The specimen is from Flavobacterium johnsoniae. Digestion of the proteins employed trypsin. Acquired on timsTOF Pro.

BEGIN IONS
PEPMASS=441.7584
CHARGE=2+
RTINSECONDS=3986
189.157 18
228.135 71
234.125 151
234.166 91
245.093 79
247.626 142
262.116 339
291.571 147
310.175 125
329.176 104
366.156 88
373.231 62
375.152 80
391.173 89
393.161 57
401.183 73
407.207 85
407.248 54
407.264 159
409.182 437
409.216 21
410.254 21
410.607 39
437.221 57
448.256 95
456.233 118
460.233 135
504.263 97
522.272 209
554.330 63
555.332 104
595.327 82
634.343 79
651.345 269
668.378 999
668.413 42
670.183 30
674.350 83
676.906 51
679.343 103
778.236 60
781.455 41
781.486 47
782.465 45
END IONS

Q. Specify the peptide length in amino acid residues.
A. Its length is 7 residues.

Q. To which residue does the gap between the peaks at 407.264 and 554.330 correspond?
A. The step is 147.066; phenylalanine (F) has residue mass 147.068 and matches it.

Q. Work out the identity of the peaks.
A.
407.264 → y3 +FIK
554.330 → y4 +F
668.378 → y5 +N
781.455 → y6 +I
329.176 → b3 +TIN
651.345 → y5-NH3
409.182 → internal NFF

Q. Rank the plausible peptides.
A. {"TINFFIK": "very high, 99%"}

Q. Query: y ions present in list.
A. y3, y4, y5 and y6.

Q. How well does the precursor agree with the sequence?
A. theoretical_mz=441.7578; error=+1.3 ppm.

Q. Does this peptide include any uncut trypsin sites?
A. No, none.

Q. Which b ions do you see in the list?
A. b3.